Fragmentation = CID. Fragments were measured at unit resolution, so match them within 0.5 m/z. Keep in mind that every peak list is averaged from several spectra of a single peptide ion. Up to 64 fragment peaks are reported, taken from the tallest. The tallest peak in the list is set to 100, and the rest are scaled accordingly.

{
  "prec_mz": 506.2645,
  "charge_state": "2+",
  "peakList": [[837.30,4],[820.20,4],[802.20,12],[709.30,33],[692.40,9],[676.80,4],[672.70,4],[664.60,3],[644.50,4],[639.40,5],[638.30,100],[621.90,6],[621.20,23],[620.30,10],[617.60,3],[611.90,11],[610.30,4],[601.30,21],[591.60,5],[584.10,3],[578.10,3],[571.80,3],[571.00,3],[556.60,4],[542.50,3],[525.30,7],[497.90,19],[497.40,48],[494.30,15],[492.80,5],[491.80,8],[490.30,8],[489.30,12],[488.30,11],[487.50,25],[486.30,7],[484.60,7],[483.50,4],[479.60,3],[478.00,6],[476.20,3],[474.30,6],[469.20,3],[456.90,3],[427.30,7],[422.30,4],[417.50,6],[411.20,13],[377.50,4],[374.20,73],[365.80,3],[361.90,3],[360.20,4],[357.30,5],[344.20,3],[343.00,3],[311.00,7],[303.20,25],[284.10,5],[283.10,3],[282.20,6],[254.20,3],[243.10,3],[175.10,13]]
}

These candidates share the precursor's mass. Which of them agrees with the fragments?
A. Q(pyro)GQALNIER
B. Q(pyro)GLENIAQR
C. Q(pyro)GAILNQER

Best fit: B
Matches among the b and y ions: 5 for A, 13 for B and 3 for C.

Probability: 99%
Peak identities:
- 638.30: b6+
- 374.20: y3+
- 497.40: precursor-H2O++
- 709.30: b7+
- 303.20: y2+
- 621.20: b6-NH3+
- 601.30: y5+
- 411.20: b4+
- 175.10: y1+
- 620.30: b6-H2O+
- 692.40: b7-NH3+
- 525.30: b5+
- 282.20: b3+
- 639.40: b6+ isotope
- 837.30: b8+
- 610.30: a6+
- 254.20: a3+